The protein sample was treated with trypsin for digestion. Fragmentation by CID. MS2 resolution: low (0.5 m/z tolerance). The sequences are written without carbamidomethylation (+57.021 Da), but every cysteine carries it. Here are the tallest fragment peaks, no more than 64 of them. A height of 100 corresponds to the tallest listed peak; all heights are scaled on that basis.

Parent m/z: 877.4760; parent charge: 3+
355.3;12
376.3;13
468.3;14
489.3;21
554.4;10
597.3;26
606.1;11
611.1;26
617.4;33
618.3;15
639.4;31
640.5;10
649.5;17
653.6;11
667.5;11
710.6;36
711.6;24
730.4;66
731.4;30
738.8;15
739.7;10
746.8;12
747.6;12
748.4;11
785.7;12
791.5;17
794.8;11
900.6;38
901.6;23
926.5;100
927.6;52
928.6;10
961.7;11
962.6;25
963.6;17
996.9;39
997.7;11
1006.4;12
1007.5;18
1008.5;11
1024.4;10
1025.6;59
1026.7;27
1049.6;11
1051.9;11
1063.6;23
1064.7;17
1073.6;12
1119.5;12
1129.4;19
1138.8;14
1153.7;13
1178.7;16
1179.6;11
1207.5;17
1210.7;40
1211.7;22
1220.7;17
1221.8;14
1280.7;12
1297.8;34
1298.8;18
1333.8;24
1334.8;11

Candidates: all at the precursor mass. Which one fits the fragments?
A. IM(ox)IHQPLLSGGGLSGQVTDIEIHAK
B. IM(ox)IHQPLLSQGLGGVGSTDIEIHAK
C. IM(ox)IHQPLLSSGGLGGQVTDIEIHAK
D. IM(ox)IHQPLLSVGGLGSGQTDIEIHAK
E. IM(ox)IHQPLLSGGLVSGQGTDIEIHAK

A, which is IM(ox)IHQPLLSGGGLSGQVTDIEIHAK. Series b and y, matched ions: 24 for A, 15 for B, 19 for C, 13 for D and 13 for E.

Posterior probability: 0.90
Interpreted peaks:
  355.3 y3
  468.3 y4
  597.3 y5
  926.5 y8
  1025.6 y9
  1153.7 y10
  1210.7 y11
  606.1 y11++
  1297.8 y12
  649.5 y12++
  791.5 y16++
  996.9 y20++
  1129.4 y22++
  639.4 b5
  962.6 b8
  1049.6 b9
  1220.7 b12
  611.1 b12++
  1333.8 b13
  667.5 b13++
  1138.8 b22++
  730.4 b15-H2O++
  710.6 y6 or b14++
  640.5 b5 13C
  927.6 y8 13C
  963.6 b8 13C
  1026.7 y9 13C
  1211.7 y11 13C
  1221.8 b12 13C
  1298.8 y12 13C
  1334.8 b13 13C